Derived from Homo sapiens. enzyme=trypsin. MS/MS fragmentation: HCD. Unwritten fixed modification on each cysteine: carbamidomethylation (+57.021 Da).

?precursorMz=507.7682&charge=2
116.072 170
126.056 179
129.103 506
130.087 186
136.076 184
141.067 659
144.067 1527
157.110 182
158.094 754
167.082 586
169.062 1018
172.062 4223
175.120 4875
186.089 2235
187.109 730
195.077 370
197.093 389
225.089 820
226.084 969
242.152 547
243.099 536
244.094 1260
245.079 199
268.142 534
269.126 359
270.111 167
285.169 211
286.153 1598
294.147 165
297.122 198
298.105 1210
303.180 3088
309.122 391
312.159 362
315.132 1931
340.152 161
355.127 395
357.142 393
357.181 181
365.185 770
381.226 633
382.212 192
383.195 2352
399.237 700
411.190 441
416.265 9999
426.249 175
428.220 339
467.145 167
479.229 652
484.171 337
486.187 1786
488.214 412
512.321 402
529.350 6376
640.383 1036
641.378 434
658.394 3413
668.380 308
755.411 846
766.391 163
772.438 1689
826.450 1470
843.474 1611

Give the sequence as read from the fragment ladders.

The precursor is at m/z 507.7682, its charge is 2+, and its neutral mass is 1013.522 Da.

y ions, from the C-terminus, starting at water plus a proton (19.018):
y1 175.120: +156.102 = R
y2 303.180: +128.060 = Q
y3 416.265: +113.085 = L/I
y4 529.350: +113.085 = L/I
y5 658.394: +129.044 = E
y6 772.438: +114.044 = N
y7 843.474: +71.036 = A
MH+ minus the last y ion: 171.06 = possibly G + N

Here is the b series, read from the N-terminus and starting from a proton (1.007):
b(n) 172.062: +171.055 = possibly G + N
b(n) 243.099: +71.037 = A
b(n) 357.142: +114.043 = N
b(n) 486.187: +129.045 = E

What the steps support is [gap 171.055]ANELLQR; they leave the rest open. Mass does not tell L from I, so L stands for either.

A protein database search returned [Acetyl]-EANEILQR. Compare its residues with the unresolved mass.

171.055 = [Acetyl]-E (calculated 171.053)
Calculated mass 1013.514 Da; observed 1013.522 Da.

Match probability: 99%
Peak labels:
y3: 416.265
y4: 529.350
y1: 175.120
b1: 172.062
y5: 658.394
y2: 303.180
internal-AN: 186.089
internal-ANE: 315.132
b4: 486.187
y6: 772.438
y7: 843.474
y2-NH3: 286.153
a1: 144.067
y7-NH3: 826.450
internal-NE: 244.094
y5-H2O: 640.383
internal-NE-H2O: 226.084
y6-NH3: 755.411
b2-H2O: 225.089
y1-NH3: 158.094
y3-NH3: 399.237
internal-LQ: 242.152
b2: 243.099
y4-NH3: 512.321
b3: 357.142
internal-ANEI: 428.220
y2-H2O: 285.169
internal-ANE-H2O: 297.122
y1-H2O: 157.110
internal-NEI: 357.181